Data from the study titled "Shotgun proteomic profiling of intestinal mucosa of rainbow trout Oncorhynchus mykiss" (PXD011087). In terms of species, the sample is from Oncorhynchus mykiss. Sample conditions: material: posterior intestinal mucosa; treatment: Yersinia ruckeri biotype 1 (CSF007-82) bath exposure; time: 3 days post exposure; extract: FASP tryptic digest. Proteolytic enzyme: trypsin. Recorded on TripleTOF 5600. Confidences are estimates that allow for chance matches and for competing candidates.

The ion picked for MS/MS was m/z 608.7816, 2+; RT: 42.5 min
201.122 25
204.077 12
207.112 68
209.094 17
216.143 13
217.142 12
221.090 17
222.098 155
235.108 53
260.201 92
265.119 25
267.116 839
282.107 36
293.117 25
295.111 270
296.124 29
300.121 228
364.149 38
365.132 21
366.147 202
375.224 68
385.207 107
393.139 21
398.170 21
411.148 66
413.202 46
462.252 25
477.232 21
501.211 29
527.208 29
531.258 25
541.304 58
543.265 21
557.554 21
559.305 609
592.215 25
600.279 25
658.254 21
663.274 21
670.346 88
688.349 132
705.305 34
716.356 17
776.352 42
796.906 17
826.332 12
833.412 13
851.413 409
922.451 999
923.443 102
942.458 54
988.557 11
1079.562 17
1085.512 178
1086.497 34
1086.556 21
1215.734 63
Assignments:
internal YA-CO	207.112
internal YA	235.108
y2	260.201
a2	267.116
internal PSD-H2O	282.107
b2	295.111
internal PSD	300.121
internal AYE	364.149
b3	366.147
y3	375.224
internal YAY	398.170
internal PSDI	413.202
y4	462.252
y5-H2O	541.304
y9(2+)	543.265
y5	559.305
b5	658.254
y6-H2O	670.346
y6	688.349
y7-H2O	833.412
y7	851.413
y8	922.451
y9	1085.512
Top hit: MYAYEPSDIK - 0.99
Modified residues: none; Mass error: +0.4 ppm; Explained intensity: 79%; Cleavages seen: 8 of 9; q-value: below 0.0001; Protein match: Anterior gradient 2 (agr2, A0A060XSU3); Observed mass: 1215.549 Da; Residues whose order the peaks leave open: I9-K10